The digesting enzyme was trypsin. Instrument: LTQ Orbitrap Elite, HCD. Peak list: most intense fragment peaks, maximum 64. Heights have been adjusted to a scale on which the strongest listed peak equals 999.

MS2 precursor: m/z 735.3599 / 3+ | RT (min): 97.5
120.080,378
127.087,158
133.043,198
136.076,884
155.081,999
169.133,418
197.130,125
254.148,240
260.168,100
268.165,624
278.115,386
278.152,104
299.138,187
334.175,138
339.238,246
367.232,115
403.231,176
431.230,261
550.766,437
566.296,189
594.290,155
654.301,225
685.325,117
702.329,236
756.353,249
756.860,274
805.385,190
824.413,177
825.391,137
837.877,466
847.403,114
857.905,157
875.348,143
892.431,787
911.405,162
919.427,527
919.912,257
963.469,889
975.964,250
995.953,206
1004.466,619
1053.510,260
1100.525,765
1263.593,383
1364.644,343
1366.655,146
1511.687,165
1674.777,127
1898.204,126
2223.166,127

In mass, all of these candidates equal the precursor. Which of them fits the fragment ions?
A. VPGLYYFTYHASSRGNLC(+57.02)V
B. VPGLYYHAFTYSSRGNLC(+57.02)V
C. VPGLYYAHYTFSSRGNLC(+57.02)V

Candidate A. Looking at matched b and y ions, we get 18 for A, 13 for B and 13 for C.

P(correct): 99%
Labelled peaks:
120.08 → immonium F
127.09 → int PG-CO
133.04 → immonium C(cam)
136.08 → immonium Y
155.08 → int PG
169.13 → a2
197.13 → b2
254.15 → b3
268.17 → int PGL
278.12 → y2
334.18 → int GLY
339.24 → a4
367.23 → b4
431.23 → int PGLY
550.77 → y10 2+
594.29 → int PGLYY
702.33 → y18 3+
756.35 → y13 2+
756.86 → y13 2+ 13C
805.39 → y7
837.88 → y14 2+
892.43 → y8
919.43 → y15 2+
963.47 → y9
975.96 → y16 2+
995.95 → y17-NH3 2+
1004.47 → y17 2+
1100.53 → y10
1263.59 → y11
1364.64 → y12
1511.69 → y13
1674.78 → y14